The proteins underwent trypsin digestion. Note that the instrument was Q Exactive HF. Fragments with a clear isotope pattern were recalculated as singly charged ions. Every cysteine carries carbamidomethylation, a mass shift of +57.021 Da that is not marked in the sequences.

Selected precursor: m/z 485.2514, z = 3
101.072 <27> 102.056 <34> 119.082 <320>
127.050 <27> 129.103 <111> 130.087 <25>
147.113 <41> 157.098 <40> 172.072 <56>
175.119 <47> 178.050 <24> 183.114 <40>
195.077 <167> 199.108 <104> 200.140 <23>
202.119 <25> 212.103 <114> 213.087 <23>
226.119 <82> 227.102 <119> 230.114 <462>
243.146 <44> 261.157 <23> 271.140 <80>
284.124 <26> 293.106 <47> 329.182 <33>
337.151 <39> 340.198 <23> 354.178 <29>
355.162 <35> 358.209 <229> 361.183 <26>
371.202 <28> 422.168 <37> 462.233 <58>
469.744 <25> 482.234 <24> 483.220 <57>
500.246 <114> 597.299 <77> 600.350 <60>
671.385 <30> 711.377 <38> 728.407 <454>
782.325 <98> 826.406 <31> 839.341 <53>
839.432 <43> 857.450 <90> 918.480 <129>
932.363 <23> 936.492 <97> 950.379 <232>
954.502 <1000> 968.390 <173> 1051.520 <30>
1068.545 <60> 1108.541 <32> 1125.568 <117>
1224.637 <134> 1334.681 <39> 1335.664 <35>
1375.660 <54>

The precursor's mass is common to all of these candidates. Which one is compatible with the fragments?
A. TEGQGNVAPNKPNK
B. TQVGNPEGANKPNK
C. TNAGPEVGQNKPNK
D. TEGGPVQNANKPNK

The answer is B, TQVGNPEGANKPNK.

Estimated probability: 99%
Ion assignments: 101.07 = Q immonium, 102.06 = E immonium, 129.10 = y1-H2O, 130.09 = y1-NH3, 147.11 = y1, 157.10 = internal-VG, 172.07 = internal-GN, 199.11 = internal-PE-CO, 202.12 = a2, 212.10 = b2-H2O, 213.09 = b2-NH3, 227.10 = internal-PE, 230.11 = b2, 243.15 = y2-H2O, 261.16 = y2, 271.14 = internal-VGN, 284.12 = internal-PEG, 329.18 = b3, 340.20 = y3-H2O, 355.16 = internal-PEGA, 358.21 = y3, 371.20 = internal-GANK, 482.23 = b5-H2O, 483.22 = b5-NH3, 500.25 = b5, 597.30 = b6, 600.35 = y5, 671.39 = y6, 711.38 = y7-NH3, 728.41 = y7, 839.43 = y8-H2O, 857.45 = y8, 936.49 = y9-H2O, 954.50 = y9, 1051.52 = y10-NH3, 1068.55 = y10, 1108.54 = y11-NH3, 1125.57 = y11, 1224.64 = y12, 1334.68 = y13-H2O, 1335.66 = y13-NH3